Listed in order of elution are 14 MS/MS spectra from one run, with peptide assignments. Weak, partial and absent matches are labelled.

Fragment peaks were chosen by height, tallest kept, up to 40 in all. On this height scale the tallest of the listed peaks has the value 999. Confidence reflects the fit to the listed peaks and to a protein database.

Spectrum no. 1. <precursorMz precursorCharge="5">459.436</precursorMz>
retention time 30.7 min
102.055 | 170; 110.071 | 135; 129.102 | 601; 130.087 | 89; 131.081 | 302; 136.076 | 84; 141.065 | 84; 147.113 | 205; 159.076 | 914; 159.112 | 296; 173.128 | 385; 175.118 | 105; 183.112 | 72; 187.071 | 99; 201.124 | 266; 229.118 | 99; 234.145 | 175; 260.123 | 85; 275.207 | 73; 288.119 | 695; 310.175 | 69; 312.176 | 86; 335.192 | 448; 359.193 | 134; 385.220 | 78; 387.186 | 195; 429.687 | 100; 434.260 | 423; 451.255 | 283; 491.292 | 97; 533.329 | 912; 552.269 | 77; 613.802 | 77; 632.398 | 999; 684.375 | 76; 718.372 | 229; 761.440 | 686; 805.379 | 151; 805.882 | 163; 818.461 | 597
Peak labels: {"147.113": "y1", "275.207": "y2", "805.379": "y15^2+", "201.124": "b2", "129.102": "y1-H2O", "130.087": "y1-NH3", "183.112": "b2-H2O", "173.128": "a2", "102.055": "Imm-E", "110.071": "Imm-H", "805.882": "y15^2+ iso1"}
Putative peptide: LSVANKAPGTEGQQHQAN(+0.98)GEKK
Match probability: 30%
Not ruled out: LSVANKAPGTEGQQ(+0.98)HQANGEKK, probability 5%
The fragments leave the site open.
Precursor neutral mass: 2292.144 Da

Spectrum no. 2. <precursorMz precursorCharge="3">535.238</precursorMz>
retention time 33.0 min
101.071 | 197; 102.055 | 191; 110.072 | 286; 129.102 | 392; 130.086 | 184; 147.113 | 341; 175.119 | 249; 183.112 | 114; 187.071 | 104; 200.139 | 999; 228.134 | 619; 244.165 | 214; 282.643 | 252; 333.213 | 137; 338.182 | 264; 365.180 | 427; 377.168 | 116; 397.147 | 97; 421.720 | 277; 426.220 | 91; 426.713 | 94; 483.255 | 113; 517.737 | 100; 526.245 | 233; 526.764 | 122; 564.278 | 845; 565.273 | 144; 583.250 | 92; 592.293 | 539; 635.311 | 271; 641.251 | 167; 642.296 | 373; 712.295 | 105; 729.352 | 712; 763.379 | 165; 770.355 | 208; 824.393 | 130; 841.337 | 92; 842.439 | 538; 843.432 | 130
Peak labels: {"175.119": "y1", "338.182": "y2", "564.278": "y4", "282.643": "y4^2+", "635.311": "y5", "763.379": "y6", "641.251": "b6", "712.295": "b7", "841.337": "b8", "101.071": "Imm-Q", "102.055": "Imm-E"}
Putative peptide: N(-17.03)GKDQDAEQAPEYR
Match probability: 50%
Not ruled out: NGKDQ(-17.03)DAEQAPEYR, probability 20%
The fragments leave the site open.
Precursor neutral mass: 1602.692 Da

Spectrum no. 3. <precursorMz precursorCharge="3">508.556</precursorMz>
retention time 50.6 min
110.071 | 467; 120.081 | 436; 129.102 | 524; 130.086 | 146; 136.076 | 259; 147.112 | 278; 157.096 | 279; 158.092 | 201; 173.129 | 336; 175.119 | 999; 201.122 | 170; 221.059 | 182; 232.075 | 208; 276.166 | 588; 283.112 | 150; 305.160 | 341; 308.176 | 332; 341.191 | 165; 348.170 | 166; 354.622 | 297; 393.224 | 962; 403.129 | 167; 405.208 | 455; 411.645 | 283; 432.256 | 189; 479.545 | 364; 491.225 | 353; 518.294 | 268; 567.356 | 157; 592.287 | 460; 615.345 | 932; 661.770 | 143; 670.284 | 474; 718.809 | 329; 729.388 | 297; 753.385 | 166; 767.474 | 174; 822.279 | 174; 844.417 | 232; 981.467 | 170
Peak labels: {"175.119": "y1", "276.166": "y2", "405.208": "y3", "518.294": "y4", "615.345": "y5", "308.176": "y5^2+", "729.388": "y6", "844.417": "y7", "981.467": "y8", "670.284": "y11^2+", "718.809": "y12^2+", "479.545": "y12^3+", "158.092": "y1-NH3", "661.770": "y11-NH3^2+", "157.096": "a2", "110.071": "Imm-H"}
Putative peptide: SPD(-18.01)C(+57.02)THDNPLETR
Match probability: 45%
Not ruled out: SPDC(+57.02)T(-18.01)HDNPLETR, probability 45%
The fragments leave the site open.
Protein match: Sodium/potassium-transporting ATPase subunit alpha-3 (Atp1a3, Q6PIC6) | Protein's organism: Mus musculus | Precursor neutral mass: 1522.646 Da

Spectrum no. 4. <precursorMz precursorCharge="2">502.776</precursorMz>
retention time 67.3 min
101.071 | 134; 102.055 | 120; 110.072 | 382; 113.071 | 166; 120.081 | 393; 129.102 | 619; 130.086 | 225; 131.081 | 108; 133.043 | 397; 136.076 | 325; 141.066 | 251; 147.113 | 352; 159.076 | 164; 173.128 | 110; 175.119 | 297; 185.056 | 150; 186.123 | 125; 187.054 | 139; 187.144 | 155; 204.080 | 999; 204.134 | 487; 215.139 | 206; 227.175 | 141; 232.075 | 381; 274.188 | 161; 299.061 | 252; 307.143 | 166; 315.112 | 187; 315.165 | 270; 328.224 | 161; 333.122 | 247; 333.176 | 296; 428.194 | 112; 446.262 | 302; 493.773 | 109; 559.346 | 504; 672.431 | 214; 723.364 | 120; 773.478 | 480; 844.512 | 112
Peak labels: {"147.113": "y1", "204.134": "y2", "333.176": "y3", "446.262": "y4", "559.346": "y5", "672.431": "y6", "773.478": "y7", "844.512": "y8", "232.075": "b2", "333.122": "b3", "129.102": "y1-H2O", "130.086": "y1-NH3", "186.123": "y2-H2O", "315.165": "y3-H2O", "315.112": "b3-H2O", "428.194": "b4-H2O", "133.043": "a1", "204.080": "a2", "493.773": "prec-H2O^2+", "187.144": "internal TI-CO", "215.139": "internal TI", "227.175": "internal IL", "328.224": "internal TIL"}
Putative peptide: C(+57.02)ATILLQ(+0.98)GK
Match probability: 99%
Not ruled out: none close
Bonds covered: 8 of 8 | Protein match: Sodium/potassium-transporting ATPase subunit alpha-3 (Atp1a3, Q6PIC6) | Protein's organism: Mus musculus | Precursor neutral mass: 1003.537 Da

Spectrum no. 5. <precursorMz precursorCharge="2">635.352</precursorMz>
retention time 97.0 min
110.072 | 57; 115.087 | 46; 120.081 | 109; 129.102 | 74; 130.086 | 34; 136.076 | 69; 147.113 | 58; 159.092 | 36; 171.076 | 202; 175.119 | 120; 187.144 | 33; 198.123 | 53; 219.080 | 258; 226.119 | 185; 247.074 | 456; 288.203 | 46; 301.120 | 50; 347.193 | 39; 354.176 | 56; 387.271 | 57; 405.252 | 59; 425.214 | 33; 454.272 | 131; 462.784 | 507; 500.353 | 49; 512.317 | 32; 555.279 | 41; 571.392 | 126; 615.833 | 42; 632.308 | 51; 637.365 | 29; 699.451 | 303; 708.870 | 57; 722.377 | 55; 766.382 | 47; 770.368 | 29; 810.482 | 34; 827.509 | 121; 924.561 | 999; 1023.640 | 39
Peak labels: {"175.119": "y1", "288.203": "y2", "387.271": "y3", "500.353": "y4", "571.392": "y5", "699.451": "y6", "827.509": "y7", "924.561": "y8", "462.784": "y8^2+", "1023.640": "y9", "512.317": "y9^2+", "247.074": "b2", "810.482": "y7-NH3", "454.272": "y8-NH3^2+", "219.080": "a2", "198.123": "internal PQ-CO", "226.119": "internal PQ", "354.176": "internal PQQ", "425.214": "internal PQQA", "637.365": "internal PQQALV"}
Putative peptide: N(+0.98)MVPQQALVIR
Match probability: 99%
Not ruled out: none close
Bonds covered: 9 of 10 | Precursor neutral mass: 1268.689 Da

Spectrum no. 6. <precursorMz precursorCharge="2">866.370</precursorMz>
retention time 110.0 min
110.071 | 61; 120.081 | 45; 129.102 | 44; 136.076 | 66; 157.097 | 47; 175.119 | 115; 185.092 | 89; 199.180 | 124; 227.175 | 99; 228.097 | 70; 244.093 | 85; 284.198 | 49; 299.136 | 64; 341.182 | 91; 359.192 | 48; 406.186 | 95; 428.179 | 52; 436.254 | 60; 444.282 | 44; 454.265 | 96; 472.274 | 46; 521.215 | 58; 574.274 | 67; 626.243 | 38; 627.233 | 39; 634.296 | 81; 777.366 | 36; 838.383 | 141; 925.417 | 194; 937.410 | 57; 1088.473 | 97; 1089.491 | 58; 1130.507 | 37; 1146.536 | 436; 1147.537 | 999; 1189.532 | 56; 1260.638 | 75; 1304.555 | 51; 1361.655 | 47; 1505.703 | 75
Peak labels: {"175.119": "y1", "406.186": "y3", "521.215": "y4", "634.296": "y5", "838.383": "y7", "925.417": "y8", "1088.473": "y9", "1189.532": "y10", "1304.555": "y11", "185.092": "b2", "299.136": "b3", "428.179": "b4", "626.243": "b6-H2O", "627.233": "b6-NH3", "157.097": "a2", "120.081": "Imm-F", "136.076": "Imm-Y"}
Putative peptide: (+27.99)-GVNEDTYSGFLDC(+57.02)AR
Match probability: 85%
Not ruled out: none close
Bonds covered: 11 of 14 | Protein match: Mitochondrial glutamate carrier 1 (Slc25a22, Q9D6M3) | Protein's organism: Mus musculus | Precursor neutral mass: 1730.725 Da

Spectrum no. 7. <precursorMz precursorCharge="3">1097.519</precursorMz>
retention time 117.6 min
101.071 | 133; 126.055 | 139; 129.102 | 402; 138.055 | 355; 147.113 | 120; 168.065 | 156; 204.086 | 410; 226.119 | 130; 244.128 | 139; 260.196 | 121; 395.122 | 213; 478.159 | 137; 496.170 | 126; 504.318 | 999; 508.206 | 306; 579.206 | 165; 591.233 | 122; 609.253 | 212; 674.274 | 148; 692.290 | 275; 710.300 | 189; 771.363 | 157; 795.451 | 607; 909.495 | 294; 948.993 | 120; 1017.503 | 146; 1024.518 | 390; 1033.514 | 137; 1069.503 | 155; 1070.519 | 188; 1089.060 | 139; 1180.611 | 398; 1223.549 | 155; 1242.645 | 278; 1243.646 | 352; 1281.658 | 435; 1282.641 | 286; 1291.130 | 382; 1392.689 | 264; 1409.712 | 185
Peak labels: {"147.113": "y1", "260.196": "y2", "504.318": "y4", "795.451": "y7", "909.495": "y8", "1024.518": "y9", "1180.611": "y11", "1281.658": "y12", "1409.712": "y13", "1070.519": "y19^2+", "1291.130": "y23^2+", "508.206": "b4", "609.253": "b5", "710.300": "b6", "129.102": "y1-H2O", "1392.689": "y13-NH3", "692.290": "b6-H2O", "244.128": "internal DK", "395.122": "internal C(+47.98)DK", "496.170": "internal C(+47.98)DKT", "101.071": "Imm-Q"}
Putative peptide: LC(+47.98)DKTTPTGWTLDQC(+57.02)IQTGVDNPGHPFIK
Match probability: 35%
Not ruled out: none close
Precursor neutral mass: 3289.535 Da

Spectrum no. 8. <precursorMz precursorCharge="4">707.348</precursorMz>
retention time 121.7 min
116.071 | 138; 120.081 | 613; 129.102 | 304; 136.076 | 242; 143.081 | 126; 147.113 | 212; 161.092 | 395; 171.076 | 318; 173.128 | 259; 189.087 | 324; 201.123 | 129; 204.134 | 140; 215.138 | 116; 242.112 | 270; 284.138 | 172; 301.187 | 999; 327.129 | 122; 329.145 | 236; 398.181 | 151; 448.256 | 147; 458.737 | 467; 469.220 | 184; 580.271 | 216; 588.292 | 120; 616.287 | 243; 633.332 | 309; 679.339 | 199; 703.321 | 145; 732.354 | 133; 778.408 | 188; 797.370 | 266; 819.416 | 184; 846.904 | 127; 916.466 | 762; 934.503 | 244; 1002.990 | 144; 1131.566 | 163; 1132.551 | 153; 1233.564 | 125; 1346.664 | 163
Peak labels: {"147.113": "y1", "204.134": "y2", "301.187": "y3", "448.256": "y4", "633.332": "y6", "819.416": "y7", "916.466": "y8", "458.737": "y8^2+", "189.087": "b2", "129.102": "y1-H2O", "171.076": "b2-H2O", "242.112": "b3-H2O", "329.145": "b4-H2O", "161.092": "a2", "173.128": "internal SI-CO", "201.123": "internal SI", "284.138": "internal PW", "398.181": "internal PWN", "469.220": "internal PWNA", "616.287": "internal PWNAF", "120.081": "Imm-F", "136.076": "Imm-Y"}
Putative peptide: TSASIGSLC(+57.02)AD(+57.02)ARMYGVLPWNAFPGK
Match probability: 25%
Not ruled out: TSASIGSLC(+57.02)ADARM(+57.02)YGVLPWNAFPGK, probability 10%
The fragments leave the site open.
Precursor neutral mass: 2825.363 Da

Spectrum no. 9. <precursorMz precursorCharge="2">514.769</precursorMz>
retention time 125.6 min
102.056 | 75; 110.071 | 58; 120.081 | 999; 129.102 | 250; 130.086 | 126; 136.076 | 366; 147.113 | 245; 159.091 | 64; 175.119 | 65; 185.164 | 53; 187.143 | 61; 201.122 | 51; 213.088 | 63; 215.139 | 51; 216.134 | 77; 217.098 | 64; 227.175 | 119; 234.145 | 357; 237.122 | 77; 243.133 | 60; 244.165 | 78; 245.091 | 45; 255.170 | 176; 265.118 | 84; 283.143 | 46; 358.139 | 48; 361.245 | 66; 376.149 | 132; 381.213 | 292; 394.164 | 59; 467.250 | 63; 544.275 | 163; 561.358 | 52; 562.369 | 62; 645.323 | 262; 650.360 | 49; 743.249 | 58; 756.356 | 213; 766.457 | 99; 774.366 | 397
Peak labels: {"147.113": "y1", "234.145": "y2", "381.213": "y3", "544.275": "y4", "645.323": "y5", "774.366": "y6", "255.170": "b2", "129.102": "y1-H2O", "130.086": "y1-NH3", "216.134": "y2-H2O", "756.356": "y6-H2O", "467.250": "b4-H2O", "227.175": "a2", "215.139": "internal IE-CO", "237.122": "internal TY-CO", "243.133": "internal IE", "265.118": "internal TY", "102.056": "Imm-E", "120.081": "Imm-F", "136.076": "Imm-Y"}
Putative peptide: (+27.99)-LIETYFSK
Match probability: 85%
Not ruled out: none close
Bonds covered: 6 of 7 | Protein match: Myelin proteolipid protein (Plp1, P60202) | Protein's organism: Mus musculus | Precursor neutral mass: 1027.523 Da

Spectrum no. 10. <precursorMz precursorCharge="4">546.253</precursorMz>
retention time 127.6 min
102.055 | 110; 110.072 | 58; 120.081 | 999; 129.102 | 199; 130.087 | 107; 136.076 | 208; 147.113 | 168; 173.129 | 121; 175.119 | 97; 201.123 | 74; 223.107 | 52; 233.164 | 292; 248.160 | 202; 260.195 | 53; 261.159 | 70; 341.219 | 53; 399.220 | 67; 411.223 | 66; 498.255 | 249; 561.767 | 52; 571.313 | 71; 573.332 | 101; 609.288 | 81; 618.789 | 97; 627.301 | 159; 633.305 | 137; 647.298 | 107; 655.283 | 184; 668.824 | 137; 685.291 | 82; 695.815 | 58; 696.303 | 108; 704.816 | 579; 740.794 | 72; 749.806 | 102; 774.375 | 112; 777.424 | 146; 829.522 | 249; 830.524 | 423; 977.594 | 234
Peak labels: {"147.113": "y1", "248.160": "y2", "411.223": "y3", "498.255": "y4", "627.301": "y5", "774.375": "y6", "749.806": "y13^2+", "201.123": "b2", "571.313": "b5", "129.102": "y1-H2O", "130.087": "y1-NH3", "609.288": "y5-H2O", "740.794": "y13-H2O^2+", "173.129": "a2", "102.055": "Imm-E", "120.081": "Imm-F", "136.076": "Imm-Y"}
Putative peptide: VTEQLIEAISNGDFESYTK and a calcium ion in place of two protons (+37.947 Da), position not fixed by the fragments
Match probability: 90%
Not ruled out: none close
Protein match: Calcium/calmodulin-dependent protein kinase type II subunit alpha (Camk2a, P11798) | Protein's organism: Mus musculus | Precursor neutral mass: 2180.983 Da

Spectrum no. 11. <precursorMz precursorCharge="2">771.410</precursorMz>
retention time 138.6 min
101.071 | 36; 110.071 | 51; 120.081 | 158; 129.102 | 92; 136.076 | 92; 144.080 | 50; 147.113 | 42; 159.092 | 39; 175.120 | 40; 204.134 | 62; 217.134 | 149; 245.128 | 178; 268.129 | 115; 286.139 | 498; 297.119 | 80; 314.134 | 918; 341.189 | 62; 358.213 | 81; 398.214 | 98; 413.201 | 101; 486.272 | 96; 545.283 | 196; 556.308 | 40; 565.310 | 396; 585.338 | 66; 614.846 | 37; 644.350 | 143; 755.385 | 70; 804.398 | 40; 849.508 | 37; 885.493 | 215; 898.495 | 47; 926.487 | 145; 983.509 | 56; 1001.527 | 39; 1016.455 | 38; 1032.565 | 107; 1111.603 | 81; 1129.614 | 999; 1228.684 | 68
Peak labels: {"147.113": "y1", "204.134": "y2", "341.189": "y3", "398.214": "y4", "545.283": "y5", "644.350": "y6", "885.493": "y8", "1032.565": "y9", "1129.614": "y10", "565.310": "y10^2+", "1228.684": "y11", "614.846": "y11^2+", "314.134": "b3", "413.201": "b4", "129.102": "y1-H2O", "755.385": "y7-NH3", "286.139": "a3", "217.134": "internal PF-CO", "245.128": "internal PF", "358.213": "internal PFL", "486.272": "internal PFLQ", "585.338": "internal PFLQV", "101.071": "Imm-Q", "110.071": "Imm-H", "120.081": "Imm-F"}
Putative peptide: (+27.99)-DGIVPFLQVFGHGK
Match probability: 80%
Not ruled out: none close
Precursor neutral mass: 1540.805 Da

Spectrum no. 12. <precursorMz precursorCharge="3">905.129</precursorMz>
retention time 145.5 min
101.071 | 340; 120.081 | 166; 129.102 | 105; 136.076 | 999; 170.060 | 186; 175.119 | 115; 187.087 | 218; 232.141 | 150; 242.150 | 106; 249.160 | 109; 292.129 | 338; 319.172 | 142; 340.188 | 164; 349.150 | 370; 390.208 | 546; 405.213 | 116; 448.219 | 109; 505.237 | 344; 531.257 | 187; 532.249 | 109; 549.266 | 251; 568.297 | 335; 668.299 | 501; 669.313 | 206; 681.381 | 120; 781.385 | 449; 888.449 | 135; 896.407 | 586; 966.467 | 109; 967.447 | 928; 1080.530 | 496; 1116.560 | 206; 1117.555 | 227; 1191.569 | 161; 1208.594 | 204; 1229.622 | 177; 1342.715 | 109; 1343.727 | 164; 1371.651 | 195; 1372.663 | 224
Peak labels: {"175.119": "y1", "232.141": "y2", "319.172": "y3", "390.208": "y4", "505.237": "y5", "668.299": "y6", "781.385": "y7", "896.407": "y8", "967.447": "y9", "1080.530": "y10", "1208.594": "y11", "1371.651": "y12", "349.150": "b3", "448.219": "b4", "549.266": "b5", "888.449": "b8", "1116.560": "b10", "1342.715": "b12", "1191.569": "y11-NH3", "531.257": "b5-H2O", "242.150": "internal QL", "292.129": "internal YQ", "340.188": "internal PLE", "405.213": "internal LYQ", "568.297": "internal PLEID", "681.381": "internal PLEIDI", "101.071": "Imm-Q", "136.076": "Imm-Y", "1117.555": "b10 iso1", "1343.727": "b12 iso1", "1372.663": "y12 iso1"}
Putative peptide: YGQVTPLEIDILYQLADLYN(+0.98)ASGR
Match probability: 99%
Not ruled out: none close
Bonds covered: 17 of 23 | Protein match: Electrogenic aspartate/glutamate antiporter SLC25A12, mitochondrial (Slc25a12, Q8BH59) | Protein's organism: Mus musculus | Precursor neutral mass: 2712.365 Da

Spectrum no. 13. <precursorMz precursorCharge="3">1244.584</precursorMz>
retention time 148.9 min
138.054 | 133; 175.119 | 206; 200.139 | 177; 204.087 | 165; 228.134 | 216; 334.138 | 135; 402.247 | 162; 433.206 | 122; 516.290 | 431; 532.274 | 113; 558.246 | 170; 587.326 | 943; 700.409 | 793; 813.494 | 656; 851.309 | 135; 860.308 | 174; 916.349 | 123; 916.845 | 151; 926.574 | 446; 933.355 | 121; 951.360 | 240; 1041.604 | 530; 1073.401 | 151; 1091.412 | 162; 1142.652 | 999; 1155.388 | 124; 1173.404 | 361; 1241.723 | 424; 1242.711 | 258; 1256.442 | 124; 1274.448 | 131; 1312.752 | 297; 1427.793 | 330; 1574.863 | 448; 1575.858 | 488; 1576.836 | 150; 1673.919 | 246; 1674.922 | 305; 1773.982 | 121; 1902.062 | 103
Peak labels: {"175.119": "y1", "402.247": "y3", "516.290": "y4", "587.326": "y5", "700.409": "y6", "813.494": "y7", "926.574": "y8", "1041.604": "y9", "1142.652": "y10", "1241.723": "y11", "1312.752": "y12", "1427.793": "y13", "1574.863": "y14", "1673.919": "y15", "951.360": "b7", "1173.404": "b9", "1274.448": "b10", "916.349": "b15^2+", "933.355": "b7-H2O", "1155.388": "b9-H2O", "1256.442": "b10-H2O", "200.139": "internal NI-CO", "228.134": "internal NI", "334.138": "internal FDA", "433.206": "internal VFDA", "916.845": "b15^2+ iso1", "1575.858": "y14 iso1", "1674.922": "y15 iso1"}
Putative peptide: EIYC(+57.02)HM(+15.99)TC(+47.98)ATDTNNIQVVFDAVTDIIIANNLR
Match probability: 80%
Not ruled out: EIYC(+57.02)H(+15.99)MTC(+47.98)ATDTNNIQVVFDAVTDIIIANNLR, probability 5%
The fragments leave the site open.
Protein match: Guanine nucleotide-binding protein G(o) subunit alpha (Gnao1, P18872) | Protein's organism: Mus musculus | Precursor neutral mass: 3730.730 Da

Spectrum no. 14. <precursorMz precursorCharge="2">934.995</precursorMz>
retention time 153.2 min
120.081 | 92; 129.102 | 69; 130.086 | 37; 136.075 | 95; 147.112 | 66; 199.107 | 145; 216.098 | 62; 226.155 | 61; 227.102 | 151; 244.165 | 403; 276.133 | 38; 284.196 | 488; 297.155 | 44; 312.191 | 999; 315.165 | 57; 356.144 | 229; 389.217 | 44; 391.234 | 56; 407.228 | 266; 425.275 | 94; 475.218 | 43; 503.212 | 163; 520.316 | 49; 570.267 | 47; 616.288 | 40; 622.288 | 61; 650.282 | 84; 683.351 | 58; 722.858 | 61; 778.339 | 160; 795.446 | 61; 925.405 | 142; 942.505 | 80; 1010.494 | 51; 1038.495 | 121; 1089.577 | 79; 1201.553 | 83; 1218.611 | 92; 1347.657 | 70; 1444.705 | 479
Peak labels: {"147.112": "y1", "244.165": "y2", "407.228": "y3", "520.316": "y4", "795.446": "y6", "942.505": "y7", "1089.577": "y8", "1218.611": "y9", "1347.657": "y10", "1444.705": "y11", "722.858": "y11^2+", "199.107": "b2", "312.191": "b3", "425.275": "b4", "129.102": "y1-H2O", "130.086": "y1-NH3", "226.155": "y2-H2O", "389.217": "y3-H2O", "284.196": "a3", "227.102": "internal PE", "276.133": "internal FQ", "356.144": "internal PEE", "503.212": "internal PEEF", "570.267": "internal FFQF", "650.282": "internal PEEFF", "778.339": "internal PEEFFQ", "120.081": "Imm-F", "136.075": "Imm-Y"}
Putative peptide: (+27.99)-LGLIPEEFFQFLYPK
Match probability: 85%
Not ruled out: none close
Bonds covered: 12 of 14 | Protein match: ATP synthase peripheral stalk subunit b, mitochondrial (Atp5pb, Q9CQQ7) | Protein's organism: Mus musculus | Precursor neutral mass: 1867.975 Da

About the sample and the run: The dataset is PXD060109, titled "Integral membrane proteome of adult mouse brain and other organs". The sample was taken from Mus musculus. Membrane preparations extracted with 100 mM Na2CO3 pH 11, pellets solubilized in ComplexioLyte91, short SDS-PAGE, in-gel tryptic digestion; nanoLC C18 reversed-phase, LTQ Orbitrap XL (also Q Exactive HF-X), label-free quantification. Recorded for this sample: genotype: wild type; material: forebrain; extract: integral membrane fraction (carbonate-extracted); time: adult. The digest was prepared with trypsin.